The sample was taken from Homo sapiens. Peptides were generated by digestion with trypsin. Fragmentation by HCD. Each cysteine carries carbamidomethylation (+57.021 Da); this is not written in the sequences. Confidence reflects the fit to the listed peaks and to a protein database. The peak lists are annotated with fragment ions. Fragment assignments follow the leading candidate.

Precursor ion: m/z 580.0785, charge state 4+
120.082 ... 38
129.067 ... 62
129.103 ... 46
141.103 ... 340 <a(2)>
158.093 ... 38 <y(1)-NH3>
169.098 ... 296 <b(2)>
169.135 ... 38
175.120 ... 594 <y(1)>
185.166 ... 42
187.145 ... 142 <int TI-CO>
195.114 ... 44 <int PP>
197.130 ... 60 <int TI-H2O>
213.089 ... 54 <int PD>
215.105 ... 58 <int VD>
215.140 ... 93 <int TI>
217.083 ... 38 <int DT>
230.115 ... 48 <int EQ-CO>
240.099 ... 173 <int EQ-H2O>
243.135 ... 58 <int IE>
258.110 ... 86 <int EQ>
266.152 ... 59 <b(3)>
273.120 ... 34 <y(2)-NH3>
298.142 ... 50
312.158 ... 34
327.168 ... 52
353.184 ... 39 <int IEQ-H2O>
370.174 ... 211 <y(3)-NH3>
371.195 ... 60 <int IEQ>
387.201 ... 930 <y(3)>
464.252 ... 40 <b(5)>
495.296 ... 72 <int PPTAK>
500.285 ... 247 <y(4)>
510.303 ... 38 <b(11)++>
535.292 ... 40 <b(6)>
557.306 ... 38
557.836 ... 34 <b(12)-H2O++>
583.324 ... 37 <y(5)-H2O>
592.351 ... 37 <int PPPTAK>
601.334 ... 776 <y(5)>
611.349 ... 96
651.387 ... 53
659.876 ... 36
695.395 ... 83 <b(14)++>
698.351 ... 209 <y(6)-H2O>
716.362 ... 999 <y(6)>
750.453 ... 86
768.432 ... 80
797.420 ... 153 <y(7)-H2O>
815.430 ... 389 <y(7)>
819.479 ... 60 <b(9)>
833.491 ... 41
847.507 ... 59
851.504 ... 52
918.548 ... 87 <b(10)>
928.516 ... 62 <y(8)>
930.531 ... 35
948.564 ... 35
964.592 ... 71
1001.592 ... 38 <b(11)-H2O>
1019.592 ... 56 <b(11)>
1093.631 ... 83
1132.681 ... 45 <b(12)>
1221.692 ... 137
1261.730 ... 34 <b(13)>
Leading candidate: APPPTAKGVVTIEQIVDTLPDR (firm, 99%)
Modified residues: none
Chemical formula: C103H173N27O33
Calculated mass: 2316.2689 Da
Bond coverage: 16 of 21
Protein: Polyunsaturated fatty acid 5-lipoxygenase (ALOX5, P09917)
Position in protein: 574-595
Taxon: Homo sapiens
Measured neutral mass: 2316.285 Da